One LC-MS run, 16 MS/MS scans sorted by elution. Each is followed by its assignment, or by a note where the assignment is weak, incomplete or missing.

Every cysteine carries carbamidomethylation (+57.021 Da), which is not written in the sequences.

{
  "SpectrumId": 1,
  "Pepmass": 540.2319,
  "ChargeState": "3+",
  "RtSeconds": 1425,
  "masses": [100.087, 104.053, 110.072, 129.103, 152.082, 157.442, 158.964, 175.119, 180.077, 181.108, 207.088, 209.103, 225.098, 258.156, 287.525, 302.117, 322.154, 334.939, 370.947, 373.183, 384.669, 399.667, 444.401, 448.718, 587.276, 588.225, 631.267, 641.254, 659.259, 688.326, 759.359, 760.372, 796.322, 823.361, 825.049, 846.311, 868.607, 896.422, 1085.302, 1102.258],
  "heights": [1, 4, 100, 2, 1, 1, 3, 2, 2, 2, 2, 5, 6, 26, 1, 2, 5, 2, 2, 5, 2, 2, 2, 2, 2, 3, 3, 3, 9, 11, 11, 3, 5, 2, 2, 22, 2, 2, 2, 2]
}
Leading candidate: HSTMMAHATVDDM(+15.99)R (highly likely, 90%)
Formula: C63H103N21O23S3
Calculated monoisotopic mass: 1617.6698 Da
Intensity explained: 78%
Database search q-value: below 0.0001
Residues the ladder does not order: H1-S2, T3-M5, A8-D12
Ions assigned:
Imm-M	104.053
Imm-H	110.072
y(1)	175.119
AH-CO internal	181.108
b(2)-H2O	207.088
AH internal	209.103
b(2)	225.098
y(2)-CH4SO	258.156
y(2)	322.154
y(3)-CH4SO	373.183
y(5)-CH4SO	587.276
b(5)	588.225
a(6)	631.267
b(6)-H2O	641.254
b(6)	659.259
y(6)-CH4SO	688.326
y(7)-CH4SO	759.359
b(7)	796.322
y(7)	823.361
y(8)-CH4SO	896.422

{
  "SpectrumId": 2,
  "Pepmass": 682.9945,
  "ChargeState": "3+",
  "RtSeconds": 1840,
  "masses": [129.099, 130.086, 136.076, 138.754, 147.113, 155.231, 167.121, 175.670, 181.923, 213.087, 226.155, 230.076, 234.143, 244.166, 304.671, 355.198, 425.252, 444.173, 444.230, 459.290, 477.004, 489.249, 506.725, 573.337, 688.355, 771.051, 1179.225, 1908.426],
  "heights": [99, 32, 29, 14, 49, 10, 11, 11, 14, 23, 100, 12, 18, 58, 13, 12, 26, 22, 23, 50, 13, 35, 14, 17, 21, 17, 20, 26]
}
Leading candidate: M(+15.99)NKVPDLTDDDVDNPKSK (highly likely, 90%)
Formula: C84H139N23O34S
Calculated monoisotopic mass: 2045.9576 Da
Intensity explained: 34%
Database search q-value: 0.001
Residues the ladder does not order: M1-V4, P5-V12, P15-K16
Ions assigned:
y(1)-NH3	130.086
y(1)	147.113
y(2)	234.143
b(4)-CH4SO	425.252
DVDN internal	444.173
y(4)	459.290
b(4)	489.249
y(5)	573.337
y(6)	688.355

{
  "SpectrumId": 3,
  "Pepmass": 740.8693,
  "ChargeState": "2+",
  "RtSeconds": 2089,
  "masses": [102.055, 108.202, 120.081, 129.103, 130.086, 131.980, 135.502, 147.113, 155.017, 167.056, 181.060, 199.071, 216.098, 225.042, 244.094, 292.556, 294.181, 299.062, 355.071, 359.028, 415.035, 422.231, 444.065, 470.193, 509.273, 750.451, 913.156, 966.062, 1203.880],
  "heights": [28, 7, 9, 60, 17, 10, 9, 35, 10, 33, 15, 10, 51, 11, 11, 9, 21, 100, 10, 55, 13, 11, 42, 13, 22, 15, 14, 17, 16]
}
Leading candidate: NEDGESVKLSQFK (highly likely, 90%)
Formula: C63H101N17O24
Calculated monoisotopic mass: 1479.7205 Da
Intensity explained: 40%
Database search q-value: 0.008
Residues the ladder does not order: N1-E2, D3-V7, K8-L9, S10-Q11
Ions assigned:
Imm-E	102.055
Imm-F	120.081
y(1)-H2O	129.103
y(1)-NH3	130.086
y(1)	147.113
a(2)	216.098
b(2)	244.094
y(2)	294.181
y(4)	509.273
y(6)	750.451

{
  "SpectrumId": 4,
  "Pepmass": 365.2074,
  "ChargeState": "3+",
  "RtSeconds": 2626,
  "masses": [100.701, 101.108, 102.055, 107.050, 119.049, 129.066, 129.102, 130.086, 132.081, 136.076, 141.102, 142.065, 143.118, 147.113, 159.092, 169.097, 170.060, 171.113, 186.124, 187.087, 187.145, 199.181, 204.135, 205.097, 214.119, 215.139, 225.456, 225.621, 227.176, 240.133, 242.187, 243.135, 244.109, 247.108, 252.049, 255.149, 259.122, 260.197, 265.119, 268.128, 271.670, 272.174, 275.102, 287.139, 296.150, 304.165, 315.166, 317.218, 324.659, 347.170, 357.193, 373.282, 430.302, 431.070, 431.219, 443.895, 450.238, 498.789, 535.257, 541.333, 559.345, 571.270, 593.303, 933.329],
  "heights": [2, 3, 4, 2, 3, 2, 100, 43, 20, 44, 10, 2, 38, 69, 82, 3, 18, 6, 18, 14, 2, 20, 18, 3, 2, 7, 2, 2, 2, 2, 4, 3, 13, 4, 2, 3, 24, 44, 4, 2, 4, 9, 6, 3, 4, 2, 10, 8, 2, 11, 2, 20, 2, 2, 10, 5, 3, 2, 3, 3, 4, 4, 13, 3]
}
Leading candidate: GKEYGWILK (almost certain, 99%)
Formula: C53H80N12O13
Calculated monoisotopic mass: 1092.5968 Da
Intensity explained: 66%
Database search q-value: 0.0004
Residues the ladder does not order: G1-K2, Y4-G5
Ions assigned:
Imm-K	101.108
Imm-E	102.055
y(1)-H2O	129.102
y(1)-NH3	130.086
Imm-Y	136.076
y(1)	147.113
Imm-W	159.092
b(2)-NH3	169.097
b(2)	186.124
y(3)^2	187.145
IL-CO internal	199.181
IL internal	227.176
y(2)-H2O	242.187
GW internal	244.109
b(5)-H2O^2	259.122
y(2)	260.197
b(5)^2	268.128
y(4)-NH3^2	271.670
b(3)	315.166
GWI internal	357.193
y(3)	373.282
b(5)	535.257

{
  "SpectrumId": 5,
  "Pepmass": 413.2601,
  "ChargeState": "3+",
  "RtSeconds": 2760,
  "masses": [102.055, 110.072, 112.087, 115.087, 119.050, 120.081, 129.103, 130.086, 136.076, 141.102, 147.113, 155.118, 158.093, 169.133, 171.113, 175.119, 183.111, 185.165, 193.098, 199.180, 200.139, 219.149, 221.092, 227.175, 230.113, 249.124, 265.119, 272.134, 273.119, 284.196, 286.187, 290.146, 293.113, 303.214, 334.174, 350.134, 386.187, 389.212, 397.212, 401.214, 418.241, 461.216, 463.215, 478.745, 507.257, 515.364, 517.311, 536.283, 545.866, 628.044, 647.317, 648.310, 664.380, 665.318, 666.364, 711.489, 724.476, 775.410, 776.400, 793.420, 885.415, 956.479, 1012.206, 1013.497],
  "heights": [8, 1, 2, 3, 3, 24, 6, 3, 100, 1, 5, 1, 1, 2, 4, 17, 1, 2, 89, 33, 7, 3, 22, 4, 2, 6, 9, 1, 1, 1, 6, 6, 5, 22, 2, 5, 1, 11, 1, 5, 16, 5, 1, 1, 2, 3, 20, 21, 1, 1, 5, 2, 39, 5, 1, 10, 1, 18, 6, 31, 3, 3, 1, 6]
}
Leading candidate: NIADLPVIVRK (highly likely, 90%)
Formula: C56H100N16O15
Calculated monoisotopic mass: 1236.7554 Da
Intensity explained: 10%
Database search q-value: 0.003
Residues the ladder does not order: N1-L5, P6-V7, I8-V9
Ions assigned:
Imm-R-NH3	112.087
y(1)-H2O	129.103
y(1)-NH3	130.086
y(1)	147.113
a(2)	200.139
y(2)-NH3	286.187
y(2)	303.214
y(4)	515.364
y(6)	711.489
Probable co-eluting peptide: LLGYEFVDRK, charge 3, m/z 413.90; its peaks: b(2) 227.175, b(3) 284.196, y(3) 418.241, y(4) 517.311, y(5) 664.380, y(6) 793.420, y(7) 956.479

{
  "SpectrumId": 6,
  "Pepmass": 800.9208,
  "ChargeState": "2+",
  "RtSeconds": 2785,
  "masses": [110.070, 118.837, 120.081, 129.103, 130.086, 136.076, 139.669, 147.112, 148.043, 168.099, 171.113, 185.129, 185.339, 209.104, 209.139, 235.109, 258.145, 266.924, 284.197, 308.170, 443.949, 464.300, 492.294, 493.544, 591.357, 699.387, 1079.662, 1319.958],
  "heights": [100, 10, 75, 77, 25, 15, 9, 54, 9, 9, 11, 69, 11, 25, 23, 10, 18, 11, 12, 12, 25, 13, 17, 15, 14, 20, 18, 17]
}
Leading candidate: LAVAHVNSIASDFEK (highly likely, 90%)
Formula: C71H113N19O23
Calculated monoisotopic mass: 1599.8257 Da
Intensity explained: 72%
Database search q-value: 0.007
Residues the ladder does not order: L1-A2, A4-H5, N7-E14
Ions assigned:
Imm-H	110.070
Imm-F	120.081
y(1)-H2O	129.103
y(1)-NH3	130.086
y(1)	147.112
AV internal	171.113
b(2)	185.129
AH internal	209.104
y(2)-H2O	258.145
b(3)	284.197
VAH internal	308.170
a(5)	464.300
b(5)	492.294
b(6)	591.357

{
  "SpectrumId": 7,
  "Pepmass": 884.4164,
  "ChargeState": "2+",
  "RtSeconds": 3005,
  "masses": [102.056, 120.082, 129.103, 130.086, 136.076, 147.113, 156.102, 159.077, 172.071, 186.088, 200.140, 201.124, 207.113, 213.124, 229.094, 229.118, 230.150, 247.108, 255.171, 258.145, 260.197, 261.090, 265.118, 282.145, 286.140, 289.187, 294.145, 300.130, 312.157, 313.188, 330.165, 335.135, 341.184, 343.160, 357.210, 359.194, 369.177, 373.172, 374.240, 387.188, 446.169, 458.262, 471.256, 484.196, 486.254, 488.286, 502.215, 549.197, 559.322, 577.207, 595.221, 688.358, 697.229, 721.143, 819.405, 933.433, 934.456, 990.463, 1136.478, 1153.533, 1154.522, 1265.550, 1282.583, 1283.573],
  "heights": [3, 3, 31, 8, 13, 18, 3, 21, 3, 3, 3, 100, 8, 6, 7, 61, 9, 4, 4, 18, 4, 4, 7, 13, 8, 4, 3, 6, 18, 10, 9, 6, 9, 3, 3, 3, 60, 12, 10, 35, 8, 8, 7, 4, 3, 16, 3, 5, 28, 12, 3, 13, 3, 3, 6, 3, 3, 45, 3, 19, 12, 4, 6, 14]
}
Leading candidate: DITGVEYGNMEANNIK (almost certain, 99%)
Formula: C74H118N20O28S
Calculated monoisotopic mass: 1766.8145 Da
Intensity explained: 79%
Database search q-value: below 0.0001
Residues the ladder does not order: D1-I2
Ions assigned:
Imm-E	102.056
y(1)-H2O	129.103
y(1)-NH3	130.086
Imm-Y	136.076
y(1)	147.113
TG internal	159.077
GN internal	172.071
AN internal	186.088
a(2)	201.124
NN internal	229.094
b(2)	229.118
TGV internal	258.145
y(2)	260.197
ME internal	261.090
GVE internal	286.140
ANN internal	300.130
b(3)-H2O	312.157
b(3)	330.165
YGN internal	335.135
y(3)-NH3	357.210
a(4)	359.194
b(4)-H2O	369.177
y(3)	374.240
b(4)	387.188
NMEA internal	446.169
a(5)	458.262
y(4)-NH3	471.256
b(5)	486.254
y(4)	488.286
y(5)	559.322
y(6)	688.358
y(7)	819.405
y(8)	933.433
y(9)	990.463
y(10)	1153.533
y(11)-NH3	1265.550
y(11)	1282.583

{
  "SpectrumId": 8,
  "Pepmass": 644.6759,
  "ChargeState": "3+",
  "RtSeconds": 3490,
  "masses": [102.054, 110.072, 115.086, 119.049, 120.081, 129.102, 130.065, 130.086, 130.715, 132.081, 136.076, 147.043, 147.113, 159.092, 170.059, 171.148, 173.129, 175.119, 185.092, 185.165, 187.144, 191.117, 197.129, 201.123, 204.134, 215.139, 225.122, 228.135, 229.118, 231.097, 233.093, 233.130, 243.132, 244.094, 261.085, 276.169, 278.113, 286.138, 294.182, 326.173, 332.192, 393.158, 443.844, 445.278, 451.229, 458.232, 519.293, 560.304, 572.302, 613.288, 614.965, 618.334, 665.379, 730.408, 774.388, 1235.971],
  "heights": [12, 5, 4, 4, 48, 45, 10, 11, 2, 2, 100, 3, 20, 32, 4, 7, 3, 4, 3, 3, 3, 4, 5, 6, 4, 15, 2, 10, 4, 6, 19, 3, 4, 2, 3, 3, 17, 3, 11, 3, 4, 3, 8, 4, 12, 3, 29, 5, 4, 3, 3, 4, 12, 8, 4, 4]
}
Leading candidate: ASIKGDTTLEWGIDLGAGK (highly likely, 90%)
Formula: C85H138N22O29
Calculated monoisotopic mass: 1931.0000 Da
Intensity explained: 27%
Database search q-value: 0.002
Residues the ladder does not order: A1-D6, T7-W11, G12-I13, G16-A17
Ions assigned:
Imm-E	102.054
y(1)-H2O	129.102
y(1)-NH3	130.086
y(1)	147.113
Imm-W	159.092
y(2)	204.134
y(4)	332.192
y(5)	445.278
y(6)	560.304
b(6)	572.302
y(8)	730.408

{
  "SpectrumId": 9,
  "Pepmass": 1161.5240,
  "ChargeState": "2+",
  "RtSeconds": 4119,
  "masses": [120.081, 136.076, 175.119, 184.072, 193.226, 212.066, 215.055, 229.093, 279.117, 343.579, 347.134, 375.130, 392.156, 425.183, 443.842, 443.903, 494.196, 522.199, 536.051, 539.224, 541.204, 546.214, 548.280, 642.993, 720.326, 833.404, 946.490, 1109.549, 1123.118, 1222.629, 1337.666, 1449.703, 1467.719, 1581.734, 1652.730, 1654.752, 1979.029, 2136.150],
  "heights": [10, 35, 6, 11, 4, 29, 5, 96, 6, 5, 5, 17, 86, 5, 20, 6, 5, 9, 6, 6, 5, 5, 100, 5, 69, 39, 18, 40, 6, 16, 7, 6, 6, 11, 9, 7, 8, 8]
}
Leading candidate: NNYFMADEDIYLIGDGAGTSR (almost certain, 99%)
Formula: C100H148N26O36S
Calculated monoisotopic mass: 2321.0270 Da
Intensity explained: 83%
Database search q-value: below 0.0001
Residues the ladder does not order: M5-A6, D7-E8, G14-D15, G16-S20
Ions assigned:
Imm-F	120.081
Imm-Y	136.076
y(1)	175.119
b(2)-NH3	212.066
b(2)	229.093
FM internal	279.117
b(3)-NH3	375.130
b(3)	392.156
NYF internal	425.183
b(4)-NH3	522.199
b(4)	539.224
y(6)	548.280
y(8)	720.326
y(9)	833.404
y(10)	946.490
y(11)	1109.549
y(12)	1222.629
y(13)	1337.666
y(14)-NH3	1449.703
y(15)	1581.734

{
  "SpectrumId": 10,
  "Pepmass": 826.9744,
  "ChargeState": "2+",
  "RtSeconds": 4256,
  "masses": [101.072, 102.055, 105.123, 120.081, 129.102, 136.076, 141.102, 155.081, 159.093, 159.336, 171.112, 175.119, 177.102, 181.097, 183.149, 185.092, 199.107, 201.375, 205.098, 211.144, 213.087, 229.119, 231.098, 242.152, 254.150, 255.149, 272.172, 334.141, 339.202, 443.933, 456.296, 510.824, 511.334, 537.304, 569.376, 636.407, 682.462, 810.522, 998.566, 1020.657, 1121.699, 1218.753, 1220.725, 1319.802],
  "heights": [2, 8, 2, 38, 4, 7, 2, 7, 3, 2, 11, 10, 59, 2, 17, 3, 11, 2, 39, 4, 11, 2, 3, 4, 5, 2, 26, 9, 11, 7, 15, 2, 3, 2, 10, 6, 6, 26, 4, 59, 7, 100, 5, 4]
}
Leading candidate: GFETPTPIQILAIPR (almost certain, 99%)
Formula: C77H125N19O21
Calculated monoisotopic mass: 1651.9297 Da
Intensity explained: 90%
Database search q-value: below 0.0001
Residues the ladder does not order: G1-F2, P7-I8, A12-I13
Ions assigned:
Imm-Q	101.072
Imm-E	102.055
Imm-F	120.081
TP-CO internal	171.112
y(1)	175.119
a(2)	177.102
TP-H2O internal	181.097
PI-CO internal	183.149
TP internal	199.107
b(2)	205.098
PI internal	211.144
ET-H2O internal	213.087
ET internal	231.098
IQ internal	242.152
y(2)-NH3	255.149
y(2)	272.172
b(3)	334.141
PIQ internal	339.202
y(4)	456.296
PTPIQ internal	537.304
y(5)	569.376
PIQILA internal	636.407
y(6)	682.462
y(7)	810.522
y(9)	1020.657
y(10)	1121.699
y(11)	1218.753
y(12)	1319.802

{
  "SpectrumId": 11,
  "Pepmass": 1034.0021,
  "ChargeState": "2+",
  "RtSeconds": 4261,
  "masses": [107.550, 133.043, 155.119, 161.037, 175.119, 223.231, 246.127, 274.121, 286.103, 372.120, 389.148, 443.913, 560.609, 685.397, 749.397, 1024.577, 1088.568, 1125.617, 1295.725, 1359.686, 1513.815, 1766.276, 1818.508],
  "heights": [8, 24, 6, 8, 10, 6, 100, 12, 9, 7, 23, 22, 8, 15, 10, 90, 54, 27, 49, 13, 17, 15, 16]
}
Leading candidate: CIDTSMGLTPLEGLVM(+15.99)GTR (highly likely, 90%)
Formula: C85H147N23O30S3
Calculated monoisotopic mass: 2065.9846 Da
Intensity explained: 75%
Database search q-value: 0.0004
Residues the ladder does not order: C1-I2, T4-T9, P10-E12, G13-T18
Ions assigned:
a(1)	133.043
y(1)	175.119
a(2)	246.127
b(2)	274.121
b(3)	389.148
y(7)-CH4SO	685.397
y(7)	749.397
y(10)-CH4SO	1024.577
y(10)	1088.568
y(11)-CH4SO	1125.617
y(13)-CH4SO	1295.725

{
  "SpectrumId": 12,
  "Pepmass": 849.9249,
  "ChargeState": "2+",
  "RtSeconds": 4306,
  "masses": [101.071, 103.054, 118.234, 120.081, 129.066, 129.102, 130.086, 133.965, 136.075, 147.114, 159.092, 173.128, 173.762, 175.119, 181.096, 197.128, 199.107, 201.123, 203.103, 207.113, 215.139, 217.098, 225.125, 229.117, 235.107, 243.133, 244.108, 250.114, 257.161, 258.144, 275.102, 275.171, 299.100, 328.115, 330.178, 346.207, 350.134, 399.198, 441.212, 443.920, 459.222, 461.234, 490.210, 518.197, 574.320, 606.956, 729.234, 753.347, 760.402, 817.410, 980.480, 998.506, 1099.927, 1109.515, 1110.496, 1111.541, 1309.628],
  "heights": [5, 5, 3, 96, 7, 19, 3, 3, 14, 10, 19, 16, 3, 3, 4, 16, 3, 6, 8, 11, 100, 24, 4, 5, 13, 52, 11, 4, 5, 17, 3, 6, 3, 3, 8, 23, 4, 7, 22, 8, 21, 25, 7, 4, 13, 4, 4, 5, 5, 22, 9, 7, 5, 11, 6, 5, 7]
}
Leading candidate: EIFSIEYGWLDAQK (almost certain, 99%)
Formula: C80H115N17O24
Calculated monoisotopic mass: 1697.8301 Da
Intensity explained: 78%
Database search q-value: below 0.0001
Residues the ladder does not order: E1-I2, S4-I5
Ions assigned:
Imm-Q	101.071
Imm-F	120.081
y(1)-H2O	129.102
y(1)-NH3	130.086
Imm-Y	136.075
y(1)	147.114
Imm-W	159.092
SI-CO internal	173.128
SI internal	201.123
FS-CO internal	207.113
a(2)	215.139
FS-H2O internal	217.098
b(2)-H2O	225.125
LD internal	229.117
FS internal	235.107
b(2)	243.133
GW internal	244.108
y(2)-H2O	257.161
y(2)-NH3	258.144
y(2)	275.171
y(3)	346.207
EYG internal	350.134
b(4)-H2O	459.222
y(4)	461.234
y(5)	574.320
y(6)	760.402
y(7)	817.410
y(8)	980.480
y(9)	1109.515
y(11)	1309.628

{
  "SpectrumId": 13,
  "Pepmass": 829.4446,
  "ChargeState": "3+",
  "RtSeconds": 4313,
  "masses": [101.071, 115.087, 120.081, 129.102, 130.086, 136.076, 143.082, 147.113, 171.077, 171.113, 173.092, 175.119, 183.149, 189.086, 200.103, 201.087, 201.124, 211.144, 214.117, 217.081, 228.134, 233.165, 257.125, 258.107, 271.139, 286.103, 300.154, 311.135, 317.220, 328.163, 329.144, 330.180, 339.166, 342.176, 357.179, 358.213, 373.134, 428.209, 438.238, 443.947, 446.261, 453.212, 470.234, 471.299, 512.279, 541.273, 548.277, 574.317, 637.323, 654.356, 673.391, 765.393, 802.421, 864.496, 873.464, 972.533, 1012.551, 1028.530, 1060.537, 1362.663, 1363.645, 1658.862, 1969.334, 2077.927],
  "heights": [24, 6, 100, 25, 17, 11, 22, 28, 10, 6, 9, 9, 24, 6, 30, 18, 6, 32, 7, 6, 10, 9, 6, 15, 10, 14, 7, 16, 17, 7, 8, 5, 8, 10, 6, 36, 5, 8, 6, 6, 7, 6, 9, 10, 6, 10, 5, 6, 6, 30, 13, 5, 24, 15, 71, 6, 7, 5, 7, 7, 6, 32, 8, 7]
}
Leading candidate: AAAQQALPLFISTDSVAEVQEAVK (almost certain, 99%)
Formula: C110H180N28O37
Calculated monoisotopic mass: 2485.3064 Da
Intensity explained: 82%
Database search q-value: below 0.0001
Residues the ladder does not order: P8-L9, F10-I11, S12-S15, A22-V23
Ions assigned:
Imm-Q	101.071
a(2)	115.087
Imm-F	120.081
y(1)-H2O	129.102
y(1)-NH3	130.086
b(2)	143.082
y(1)	147.113
ST-H2O internal	171.077
VA internal	171.113
AE-CO internal	173.092
LP-CO internal	183.149
ST internal	189.086
AQ internal	200.103
AE internal	201.087
IS internal	201.124
LP internal	211.144
b(3)	214.117
TD internal	217.081
VQ internal	228.134
QQ internal	257.125
QE internal	258.107
AAQ internal	271.139
VAE internal	300.154
QEA-H2O internal	311.135
y(3)	317.220
AQQ internal	328.163
QEA internal	329.144
EVQ-H2O internal	339.166
b(4)	342.176
EVQ internal	357.179
PLF internal	358.213
y(4)	446.261
b(5)-NH3	453.212
b(5)	470.234
LPLF internal	471.299
b(6)	541.273
y(5)	574.317
b(7)-NH3	637.323
b(7)	654.356
y(6)	673.391
y(7)	802.421
b(9)	864.496
y(8)	873.464
y(9)	972.533
y(13)	1362.663

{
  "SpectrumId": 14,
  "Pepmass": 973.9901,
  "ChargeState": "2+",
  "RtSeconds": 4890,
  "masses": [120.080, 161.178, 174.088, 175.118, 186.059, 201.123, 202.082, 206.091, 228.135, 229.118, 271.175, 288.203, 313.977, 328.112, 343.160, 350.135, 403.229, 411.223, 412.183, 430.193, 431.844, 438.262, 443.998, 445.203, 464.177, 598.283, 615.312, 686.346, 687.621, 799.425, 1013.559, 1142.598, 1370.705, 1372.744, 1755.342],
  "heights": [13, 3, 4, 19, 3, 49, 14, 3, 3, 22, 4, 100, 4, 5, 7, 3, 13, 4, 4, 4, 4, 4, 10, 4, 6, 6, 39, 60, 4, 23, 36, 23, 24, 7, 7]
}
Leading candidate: DINSFDLETLIAPDDLR (almost certain, 99%)
Formula: C85H135N21O31
Calculated monoisotopic mass: 1945.9633 Da
Intensity explained: 90%
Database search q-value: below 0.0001
Residues the ladder does not order: D1-I2, D6-L7, T9-L10, P13-D14
Ions assigned:
Imm-F	120.080
NS-CO internal	174.088
y(1)	175.118
a(2)	201.123
NS internal	202.082
IN internal	228.135
b(2)	229.118
y(2)-NH3	271.175
y(2)	288.203
PDD internal	328.112
b(3)	343.160
SFD internal	350.135
y(3)	403.229
b(4)-H2O	412.183
b(4)	430.193
NSFD internal	464.177
y(5)-NH3	598.283
y(5)	615.312
y(6)	686.346
y(7)	799.425
y(9)	1013.559
y(10)	1142.598
y(12)	1370.705

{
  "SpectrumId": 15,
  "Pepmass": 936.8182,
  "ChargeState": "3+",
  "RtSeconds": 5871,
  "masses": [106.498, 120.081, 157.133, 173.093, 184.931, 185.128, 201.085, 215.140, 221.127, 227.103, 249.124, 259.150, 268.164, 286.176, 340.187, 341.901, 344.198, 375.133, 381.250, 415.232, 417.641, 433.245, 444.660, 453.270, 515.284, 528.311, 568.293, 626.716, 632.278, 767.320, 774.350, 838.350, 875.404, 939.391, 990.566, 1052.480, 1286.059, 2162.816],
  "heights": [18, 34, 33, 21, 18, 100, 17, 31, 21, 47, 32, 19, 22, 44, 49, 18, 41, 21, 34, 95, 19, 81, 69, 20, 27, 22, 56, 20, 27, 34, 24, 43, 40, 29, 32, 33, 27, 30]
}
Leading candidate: LAITFPEILDMQVTAIITAACNM(+15.99)QK (about even, 60%); alternatively something else (about even, 40%)
Ions assigned:
Imm-F	120.081
a(2)	157.133
b(2)	185.128
AIT-H2O internal	268.164
AIT internal	286.176
PEI internal	340.187
DMQ internal	375.133
b(4)-H2O	381.250
AITF internal	433.245
PEIL internal	453.270
b(5)-H2O	528.311
PEILD internal	568.293
y(5)-CH4SO	632.278
y(6)	767.320
y(7)-CH4SO	774.350
y(7)	838.350
y(8)-CH4SO	875.404
y(8)	939.391
y(9)	1052.480

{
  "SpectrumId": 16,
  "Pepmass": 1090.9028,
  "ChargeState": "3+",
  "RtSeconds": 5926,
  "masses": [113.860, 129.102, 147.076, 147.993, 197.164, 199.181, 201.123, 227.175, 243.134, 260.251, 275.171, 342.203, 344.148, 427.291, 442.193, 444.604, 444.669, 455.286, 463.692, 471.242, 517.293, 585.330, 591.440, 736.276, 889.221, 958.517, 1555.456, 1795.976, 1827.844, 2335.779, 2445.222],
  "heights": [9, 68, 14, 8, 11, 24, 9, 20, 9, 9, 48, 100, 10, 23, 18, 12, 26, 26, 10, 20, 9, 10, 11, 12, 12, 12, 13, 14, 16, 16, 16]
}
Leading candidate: LIDIIEPTQDVMNALM(+15.99)GLELSAGVDVEIKQ (less likely, 30%); alternatively LIDIIEPTQDVM(+15.99)NALMGLELSAGVDVEIKQ (less likely, 30%); alternatively something else (about even, 40%)
The peaks do not settle the modification site.
Ions assigned, assuming the first:
y(1)	147.076
a(2)	199.181
LS internal	201.123
b(2)	227.175
IE internal	243.134
y(2)	275.171
b(3)	342.203
a(4)	427.291
PTQD internal	442.193
b(4)	455.286
DIIE internal	471.242
y(4)	517.293
y(9)	958.517

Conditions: Sample conditions: material: cell pellet. Proteolytic enzyme: trypsin. Instrument = Q Exactive.